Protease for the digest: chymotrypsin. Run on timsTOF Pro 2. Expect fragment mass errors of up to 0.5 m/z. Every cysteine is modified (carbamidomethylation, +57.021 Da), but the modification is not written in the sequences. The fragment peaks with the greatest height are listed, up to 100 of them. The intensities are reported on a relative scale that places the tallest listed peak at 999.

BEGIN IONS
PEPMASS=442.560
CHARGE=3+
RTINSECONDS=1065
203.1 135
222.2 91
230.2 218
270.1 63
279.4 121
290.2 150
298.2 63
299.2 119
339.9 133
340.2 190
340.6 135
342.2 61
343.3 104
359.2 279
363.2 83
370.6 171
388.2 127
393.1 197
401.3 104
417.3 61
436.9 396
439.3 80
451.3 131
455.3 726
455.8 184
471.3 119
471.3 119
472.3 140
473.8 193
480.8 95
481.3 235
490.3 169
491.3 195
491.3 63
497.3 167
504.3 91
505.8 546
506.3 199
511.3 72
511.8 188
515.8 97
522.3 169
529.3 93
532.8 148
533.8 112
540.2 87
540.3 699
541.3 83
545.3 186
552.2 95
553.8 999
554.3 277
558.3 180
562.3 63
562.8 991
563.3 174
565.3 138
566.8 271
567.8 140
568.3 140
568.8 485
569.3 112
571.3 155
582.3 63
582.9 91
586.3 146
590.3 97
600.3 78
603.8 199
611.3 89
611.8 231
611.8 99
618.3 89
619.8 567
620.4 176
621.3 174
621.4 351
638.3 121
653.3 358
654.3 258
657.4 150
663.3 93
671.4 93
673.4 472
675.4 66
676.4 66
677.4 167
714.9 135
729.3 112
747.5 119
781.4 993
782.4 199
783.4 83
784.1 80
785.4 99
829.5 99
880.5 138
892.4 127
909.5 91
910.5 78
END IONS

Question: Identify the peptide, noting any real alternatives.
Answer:
  SDLTKQISRDY 99%

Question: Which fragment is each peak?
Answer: 540.3 = y4 | 653.3 = y5 | 781.4 = y6 | 909.5 = y7 | 455.3 = y7(2+) | 505.8 = y8(2+) | 562.3 = y9(2+) | 619.8 = y10(2+) | 203.1 = b2 | 417.3 = b4 | 545.3 = b5 | 673.4 = b6 | 436.9 = p-H2O(3+) | 541.3 = y4+i | 782.4 = y6+i

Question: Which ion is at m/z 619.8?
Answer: That's y10(2+) at m/z 619.8, in other words the last 10 residues (DLTKQISRDY), charge 2+.

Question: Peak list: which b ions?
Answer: b2, b4, b5 and b6.